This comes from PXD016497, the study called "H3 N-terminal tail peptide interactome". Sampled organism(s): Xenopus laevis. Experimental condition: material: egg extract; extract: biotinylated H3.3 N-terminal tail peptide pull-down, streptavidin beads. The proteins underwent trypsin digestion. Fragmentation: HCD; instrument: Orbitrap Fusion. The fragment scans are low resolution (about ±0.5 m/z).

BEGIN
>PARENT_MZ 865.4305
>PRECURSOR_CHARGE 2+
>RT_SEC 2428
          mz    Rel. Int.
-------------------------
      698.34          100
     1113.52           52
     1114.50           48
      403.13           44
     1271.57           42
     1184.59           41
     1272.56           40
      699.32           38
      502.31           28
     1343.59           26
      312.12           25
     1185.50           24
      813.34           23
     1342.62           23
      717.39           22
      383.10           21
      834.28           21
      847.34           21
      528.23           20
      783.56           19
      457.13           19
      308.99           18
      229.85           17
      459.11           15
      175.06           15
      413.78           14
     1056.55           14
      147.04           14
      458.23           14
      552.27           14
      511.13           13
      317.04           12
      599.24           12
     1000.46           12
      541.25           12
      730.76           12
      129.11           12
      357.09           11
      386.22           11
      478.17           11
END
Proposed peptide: GMGAAASAGGSVDPVVGQAK, very high
Modified residues: none
Molecular formula: C71H120N22O26S
Error: -0.0 ppm
Species: Xenopus laevis
Precursor neutral mass: 1728.846 Da
Peak annotations:
m/z 129.11: y1-H2O
m/z 147.04: y1
m/z 317.04: b4
m/z 386.22: y4-NH3
m/z 403.13: y4
m/z 459.11: b6
m/z 502.31: y5
m/z 528.23: b7-H2O
m/z 599.24: b8-H2O
m/z 698.34: y7
m/z 699.32: y7 M+1
m/z 813.34: y8
m/z 1056.55: y11
m/z 1113.52: y12
m/z 1184.59: y13
m/z 1185.50: y13 M+1
m/z 1271.57: y14
m/z 1272.56: y14 M+1
m/z 1342.62: y15